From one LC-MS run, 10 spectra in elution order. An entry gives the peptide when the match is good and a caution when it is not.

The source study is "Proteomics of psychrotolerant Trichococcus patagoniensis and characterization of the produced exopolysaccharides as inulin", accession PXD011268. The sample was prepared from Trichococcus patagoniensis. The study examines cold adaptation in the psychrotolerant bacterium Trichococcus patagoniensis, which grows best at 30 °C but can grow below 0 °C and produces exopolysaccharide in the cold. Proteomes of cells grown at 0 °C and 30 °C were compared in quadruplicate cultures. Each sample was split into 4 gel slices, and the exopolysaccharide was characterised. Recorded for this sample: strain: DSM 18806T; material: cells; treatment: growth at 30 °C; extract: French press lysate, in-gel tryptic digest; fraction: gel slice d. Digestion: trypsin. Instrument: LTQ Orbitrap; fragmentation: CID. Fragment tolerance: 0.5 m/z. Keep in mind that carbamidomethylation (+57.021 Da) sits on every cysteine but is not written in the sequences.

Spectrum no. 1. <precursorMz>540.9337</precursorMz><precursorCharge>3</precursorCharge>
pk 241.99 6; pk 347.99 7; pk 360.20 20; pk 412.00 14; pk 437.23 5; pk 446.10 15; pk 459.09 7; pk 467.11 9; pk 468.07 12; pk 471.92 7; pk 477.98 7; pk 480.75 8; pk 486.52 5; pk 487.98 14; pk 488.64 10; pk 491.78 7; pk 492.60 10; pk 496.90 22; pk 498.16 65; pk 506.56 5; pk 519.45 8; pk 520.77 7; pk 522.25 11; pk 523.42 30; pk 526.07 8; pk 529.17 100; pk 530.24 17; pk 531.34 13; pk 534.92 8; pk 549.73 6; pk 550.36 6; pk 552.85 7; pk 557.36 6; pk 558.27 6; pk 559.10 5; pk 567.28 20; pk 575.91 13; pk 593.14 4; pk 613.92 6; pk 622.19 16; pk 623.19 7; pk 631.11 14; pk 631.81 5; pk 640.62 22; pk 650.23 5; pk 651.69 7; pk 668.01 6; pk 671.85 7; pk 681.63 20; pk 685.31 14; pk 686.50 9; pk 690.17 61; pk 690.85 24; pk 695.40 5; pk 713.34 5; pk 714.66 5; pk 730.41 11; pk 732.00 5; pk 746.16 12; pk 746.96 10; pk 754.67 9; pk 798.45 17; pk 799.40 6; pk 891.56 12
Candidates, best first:
  IQTRNYDNQQGQR	0.90
Modifications: none
Bonds covered: 5 of 12
Organism: Trichococcus patagoniensis
Neutral mass: 1619.779 Da
Peak labels: y3+ = 360.20, y6+ = 730.41, y11++ = 690.17, y12++ = 754.67, b7+ = 891.56, b7++ = 446.10, b9++ = 567.28

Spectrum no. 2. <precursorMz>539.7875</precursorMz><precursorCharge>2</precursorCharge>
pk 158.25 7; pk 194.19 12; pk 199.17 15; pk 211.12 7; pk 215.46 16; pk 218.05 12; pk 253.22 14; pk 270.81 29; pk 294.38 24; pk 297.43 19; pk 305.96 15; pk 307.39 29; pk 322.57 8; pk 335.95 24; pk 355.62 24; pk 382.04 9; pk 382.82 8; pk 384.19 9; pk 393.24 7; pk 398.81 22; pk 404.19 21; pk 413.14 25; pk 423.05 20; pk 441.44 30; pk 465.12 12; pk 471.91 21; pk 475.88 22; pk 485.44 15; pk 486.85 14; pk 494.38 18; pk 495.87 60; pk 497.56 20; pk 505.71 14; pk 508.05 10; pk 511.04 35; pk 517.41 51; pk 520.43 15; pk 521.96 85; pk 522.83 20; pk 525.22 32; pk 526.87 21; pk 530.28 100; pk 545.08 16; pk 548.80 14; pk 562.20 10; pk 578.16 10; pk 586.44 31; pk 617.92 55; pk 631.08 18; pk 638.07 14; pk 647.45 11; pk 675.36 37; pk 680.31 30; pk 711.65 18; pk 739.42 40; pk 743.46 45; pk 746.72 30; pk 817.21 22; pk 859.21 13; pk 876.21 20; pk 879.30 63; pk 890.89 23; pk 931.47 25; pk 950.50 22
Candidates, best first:
  AQAQYIATGR	0.99
Modifications: none
Bonds covered: 4 of 9
Organism: Trichococcus patagoniensis
Neutral mass: 1077.560 Da
Peak labels: y4+ = 404.19, y5+ = 517.41, y6+ = 680.31, y8+ = 879.30, b5+ = 562.20, b6+ = 675.36, y1-NH3+ = 158.25, b3-H2O+ = 253.22, b4-NH3+ = 382.04, parent-H2O++ = 530.28

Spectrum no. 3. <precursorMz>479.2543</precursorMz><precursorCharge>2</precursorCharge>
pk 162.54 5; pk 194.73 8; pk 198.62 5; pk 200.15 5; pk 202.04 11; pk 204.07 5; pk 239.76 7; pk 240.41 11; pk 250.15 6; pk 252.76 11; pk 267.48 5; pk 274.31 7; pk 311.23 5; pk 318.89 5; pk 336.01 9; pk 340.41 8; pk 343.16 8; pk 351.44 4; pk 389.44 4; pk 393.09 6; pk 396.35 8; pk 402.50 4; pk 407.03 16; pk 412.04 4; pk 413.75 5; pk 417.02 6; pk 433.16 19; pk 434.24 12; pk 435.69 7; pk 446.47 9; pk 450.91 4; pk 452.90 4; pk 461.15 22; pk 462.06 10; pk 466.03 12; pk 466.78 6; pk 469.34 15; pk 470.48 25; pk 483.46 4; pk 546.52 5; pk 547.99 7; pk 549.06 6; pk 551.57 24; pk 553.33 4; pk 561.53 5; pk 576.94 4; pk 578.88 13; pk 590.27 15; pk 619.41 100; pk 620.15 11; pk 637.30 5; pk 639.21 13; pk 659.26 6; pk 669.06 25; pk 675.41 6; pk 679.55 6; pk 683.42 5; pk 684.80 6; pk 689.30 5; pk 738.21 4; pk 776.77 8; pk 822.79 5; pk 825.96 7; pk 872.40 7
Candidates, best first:
  MFKYNVR	0.75
Neutral mass: 956.494 Da
Peak labels: y2+ = 274.31, y5++ = 340.41, b3+ = 407.03, b4-NH3+ = 553.33, parent-H2O++ = 470.48

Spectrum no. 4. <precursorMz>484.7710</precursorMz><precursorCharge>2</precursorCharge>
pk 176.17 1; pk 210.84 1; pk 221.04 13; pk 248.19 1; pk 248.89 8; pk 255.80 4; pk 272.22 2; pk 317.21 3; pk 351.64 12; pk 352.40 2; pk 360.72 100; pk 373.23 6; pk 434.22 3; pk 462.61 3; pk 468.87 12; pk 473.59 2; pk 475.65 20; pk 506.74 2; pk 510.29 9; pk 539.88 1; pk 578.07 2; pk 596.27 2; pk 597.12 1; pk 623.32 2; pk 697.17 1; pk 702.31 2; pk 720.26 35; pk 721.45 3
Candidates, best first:
  TFPLHTPR	0.99
Modifications: none
Bonds covered: 5 of 7
Organism: Trichococcus patagoniensis
Neutral mass: 967.527 Da
Peak labels: y2+ = 272.22, y3+ = 373.23, y4+ = 510.29, y4++ = 255.80, y6+ = 720.26, y6++ = 360.72, y7++ = 434.22, b2+ = 248.89, b5+ = 596.27, y6-H2O++ = 351.64, a2+ = 221.04, parent-H2O++ = 475.65, y6+ iso1 = 721.45

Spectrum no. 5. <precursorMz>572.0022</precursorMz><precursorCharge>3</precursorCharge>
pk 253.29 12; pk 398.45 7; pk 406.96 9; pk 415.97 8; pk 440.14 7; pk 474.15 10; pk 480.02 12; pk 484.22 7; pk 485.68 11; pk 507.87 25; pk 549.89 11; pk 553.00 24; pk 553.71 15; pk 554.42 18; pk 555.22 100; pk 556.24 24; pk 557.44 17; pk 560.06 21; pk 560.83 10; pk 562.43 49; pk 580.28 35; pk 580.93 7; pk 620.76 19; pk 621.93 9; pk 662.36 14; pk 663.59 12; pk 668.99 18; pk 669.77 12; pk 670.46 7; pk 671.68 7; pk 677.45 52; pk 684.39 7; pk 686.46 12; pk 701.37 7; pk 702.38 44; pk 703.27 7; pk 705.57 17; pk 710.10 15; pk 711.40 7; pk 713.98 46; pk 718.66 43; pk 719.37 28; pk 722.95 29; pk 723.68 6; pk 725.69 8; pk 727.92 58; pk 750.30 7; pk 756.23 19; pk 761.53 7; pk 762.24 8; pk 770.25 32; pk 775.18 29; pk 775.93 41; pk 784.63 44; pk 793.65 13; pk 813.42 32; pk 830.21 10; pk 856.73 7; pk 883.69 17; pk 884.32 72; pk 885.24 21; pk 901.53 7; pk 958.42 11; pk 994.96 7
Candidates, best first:
  LRVADNSGAKEVLTIK	0.99
Modifications: none
Bonds covered: 11 of 15
Organism: Trichococcus patagoniensis
Neutral mass: 1712.985 Da
Peak labels: y4+ = 474.15, y6+ = 702.38, y7+ = 830.21, y8+ = 901.53, y9+ = 958.42, y9++ = 480.02, y11++ = 580.28, y14++ = 722.95, b4+ = 440.14, b5+ = 555.22, b7+ = 756.23, b8+ = 813.42, b9+ = 884.32, b12++ = 620.76, b13++ = 677.45, b14++ = 727.92, b14+++ = 485.68, b15++ = 784.63, y6-H2O+ = 684.39, b11-H2O++ = 562.43, b5+ iso1 = 556.24, y6+ iso1 = 703.27, b9+ iso1 = 885.24

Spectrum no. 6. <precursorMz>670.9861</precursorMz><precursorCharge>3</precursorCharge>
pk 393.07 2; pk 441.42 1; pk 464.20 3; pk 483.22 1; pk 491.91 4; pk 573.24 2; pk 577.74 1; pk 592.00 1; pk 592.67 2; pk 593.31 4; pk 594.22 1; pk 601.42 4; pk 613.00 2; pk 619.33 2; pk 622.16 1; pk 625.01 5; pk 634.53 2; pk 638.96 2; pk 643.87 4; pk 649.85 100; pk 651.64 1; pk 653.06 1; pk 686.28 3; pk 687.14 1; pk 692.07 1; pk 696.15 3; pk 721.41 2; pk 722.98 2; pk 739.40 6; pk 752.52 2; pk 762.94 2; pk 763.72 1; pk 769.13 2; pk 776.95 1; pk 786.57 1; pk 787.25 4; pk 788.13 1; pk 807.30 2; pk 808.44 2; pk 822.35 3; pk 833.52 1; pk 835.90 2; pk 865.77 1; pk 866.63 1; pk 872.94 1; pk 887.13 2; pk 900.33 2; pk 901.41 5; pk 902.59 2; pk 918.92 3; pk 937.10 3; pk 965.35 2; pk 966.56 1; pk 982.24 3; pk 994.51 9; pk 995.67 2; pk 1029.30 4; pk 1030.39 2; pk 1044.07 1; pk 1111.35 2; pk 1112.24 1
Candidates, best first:
  [+42.0106]-M[+15.9949]RLNITLECTECKER	0.90
Modifications: acetylation on the N-terminus and oxidation on M1
Bonds covered: 7 of 14
Organism: Trichococcus patagoniensis
Neutral mass: 2009.936 Da
Peak labels: y6+ = 822.35, y7+ = 982.24, y7++ = 491.91, b4+ = 573.24, b5+ = 686.28, b6+ = 787.25, b7+ = 900.33, b8+ = 1029.30, b14++ = 918.92, b5+ iso1 = 687.14, b6+ iso1 = 788.13, b8+ iso1 = 1030.39

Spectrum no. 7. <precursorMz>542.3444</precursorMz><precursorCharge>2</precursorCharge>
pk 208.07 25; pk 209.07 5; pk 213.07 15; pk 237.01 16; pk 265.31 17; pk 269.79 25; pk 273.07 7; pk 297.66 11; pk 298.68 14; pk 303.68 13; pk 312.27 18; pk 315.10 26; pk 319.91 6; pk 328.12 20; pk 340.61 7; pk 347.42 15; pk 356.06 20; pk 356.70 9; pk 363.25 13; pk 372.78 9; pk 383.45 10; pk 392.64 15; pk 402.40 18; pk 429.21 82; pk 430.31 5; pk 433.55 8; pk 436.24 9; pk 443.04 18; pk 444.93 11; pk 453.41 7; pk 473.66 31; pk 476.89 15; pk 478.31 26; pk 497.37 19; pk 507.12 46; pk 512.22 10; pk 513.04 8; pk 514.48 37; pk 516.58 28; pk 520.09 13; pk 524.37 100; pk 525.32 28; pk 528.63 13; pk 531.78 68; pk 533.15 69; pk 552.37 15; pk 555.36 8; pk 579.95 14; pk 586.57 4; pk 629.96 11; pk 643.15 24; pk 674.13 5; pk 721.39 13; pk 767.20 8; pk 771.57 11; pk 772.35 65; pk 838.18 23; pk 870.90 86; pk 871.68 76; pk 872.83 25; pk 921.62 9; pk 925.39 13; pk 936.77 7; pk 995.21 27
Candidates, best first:
  VIVEGINIVK	0.98
Modifications: none
Bonds covered: 3 of 9
Organism: Trichococcus patagoniensis
Neutral mass: 1082.674 Da
Peak labels: y5+ = 586.57, y7+ = 772.35, y8++ = 436.24, b2+ = 213.07, b3+ = 312.27, parent-H2O++ = 533.15

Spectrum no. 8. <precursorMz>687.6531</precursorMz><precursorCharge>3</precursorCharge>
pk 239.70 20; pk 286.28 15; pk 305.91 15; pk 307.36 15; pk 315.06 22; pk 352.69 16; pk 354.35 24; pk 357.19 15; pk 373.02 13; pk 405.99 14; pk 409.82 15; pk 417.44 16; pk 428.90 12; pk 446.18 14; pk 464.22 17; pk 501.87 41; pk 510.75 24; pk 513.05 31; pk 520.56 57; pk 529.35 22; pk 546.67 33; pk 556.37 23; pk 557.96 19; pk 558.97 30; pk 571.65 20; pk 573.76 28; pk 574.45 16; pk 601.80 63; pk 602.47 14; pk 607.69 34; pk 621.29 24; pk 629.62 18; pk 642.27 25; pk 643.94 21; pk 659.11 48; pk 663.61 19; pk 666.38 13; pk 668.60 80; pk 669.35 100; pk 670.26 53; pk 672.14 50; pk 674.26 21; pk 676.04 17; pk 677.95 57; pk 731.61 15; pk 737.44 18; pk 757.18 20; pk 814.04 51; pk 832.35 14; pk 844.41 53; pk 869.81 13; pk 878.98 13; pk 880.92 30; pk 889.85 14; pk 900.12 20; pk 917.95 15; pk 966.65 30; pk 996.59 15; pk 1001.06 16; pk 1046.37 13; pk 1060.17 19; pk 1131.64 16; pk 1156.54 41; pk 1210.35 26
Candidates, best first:
  QNGTGLVIFAGDDYGM[+15.9949]GSSR	0.90
Modifications: oxidation on M16
Bonds covered: 2 of 19
Organism: Trichococcus patagoniensis
Neutral mass: 2059.937 Da
Peak labels: y6++ = 305.91, y19++ = 966.65

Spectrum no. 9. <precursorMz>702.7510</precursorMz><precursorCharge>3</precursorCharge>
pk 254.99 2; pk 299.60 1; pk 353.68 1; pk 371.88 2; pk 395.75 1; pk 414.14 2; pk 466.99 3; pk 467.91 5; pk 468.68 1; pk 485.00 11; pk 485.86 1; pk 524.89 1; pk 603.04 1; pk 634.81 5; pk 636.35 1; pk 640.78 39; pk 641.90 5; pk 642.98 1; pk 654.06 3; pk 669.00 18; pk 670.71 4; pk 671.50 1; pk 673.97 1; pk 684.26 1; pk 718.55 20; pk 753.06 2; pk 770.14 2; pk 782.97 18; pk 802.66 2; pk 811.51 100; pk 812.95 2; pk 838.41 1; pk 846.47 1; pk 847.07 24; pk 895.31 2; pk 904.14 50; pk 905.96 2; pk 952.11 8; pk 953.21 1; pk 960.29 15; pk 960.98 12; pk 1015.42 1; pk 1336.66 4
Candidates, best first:
  SVINAGEVPATARPVLLGITK	0.90
Modifications: none
Bonds covered: 8 of 20
Organism: Trichococcus patagoniensis
Neutral mass: 2105.231 Da
Peak labels: y7++ = 371.88, y13+ = 1336.66, y13++ = 669.00, y14++ = 718.55, y15++ = 782.97, y16++ = 811.51, y17++ = 847.07, y18++ = 904.14, y19++ = 960.29, y19+++ = 640.78, b5+ = 485.00, b8+ = 770.14, b5-H2O+ = 466.99, b5-NH3+ = 467.91, b7-NH3+ = 654.06, b8-NH3+ = 753.06, b5+ iso1 = 485.86

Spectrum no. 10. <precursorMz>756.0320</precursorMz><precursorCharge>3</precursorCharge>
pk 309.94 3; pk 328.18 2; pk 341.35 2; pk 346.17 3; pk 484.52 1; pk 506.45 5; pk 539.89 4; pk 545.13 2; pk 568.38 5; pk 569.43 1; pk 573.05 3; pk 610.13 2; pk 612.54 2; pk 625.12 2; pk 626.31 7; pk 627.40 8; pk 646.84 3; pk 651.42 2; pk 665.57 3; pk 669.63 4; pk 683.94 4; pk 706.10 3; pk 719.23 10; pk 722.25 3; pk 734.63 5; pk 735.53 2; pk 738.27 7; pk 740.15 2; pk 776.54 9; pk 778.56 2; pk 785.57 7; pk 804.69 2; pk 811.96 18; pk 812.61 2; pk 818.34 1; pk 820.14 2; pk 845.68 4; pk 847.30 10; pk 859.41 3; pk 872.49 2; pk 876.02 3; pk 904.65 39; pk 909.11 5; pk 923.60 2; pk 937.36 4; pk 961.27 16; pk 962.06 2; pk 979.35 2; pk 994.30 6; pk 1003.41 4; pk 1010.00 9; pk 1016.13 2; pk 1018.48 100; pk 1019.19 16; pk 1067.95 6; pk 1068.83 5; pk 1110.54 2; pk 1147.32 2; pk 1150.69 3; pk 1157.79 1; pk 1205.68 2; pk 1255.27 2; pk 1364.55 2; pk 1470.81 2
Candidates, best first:
  MVDLNAADVEAAMRM[+15.9949]VEGTAR	0.55
  MVDLNAADVEAAM[+15.9949]RMVEGTAR	0.45
Too few site-determining ions to place the modification firmly.
Organism: Trichococcus patagoniensis
Neutral mass: 2265.074 Da
Peak labels (top candidate): y12++ = 669.63, y13++ = 719.23, y14++ = 776.54, y15++ = 811.96, y16++ = 847.30, y17++ = 904.65, y18++ = 961.27, y19++ = 1018.48, y20++ = 1067.95, b3+ = 346.17, b6-H2O+ = 626.31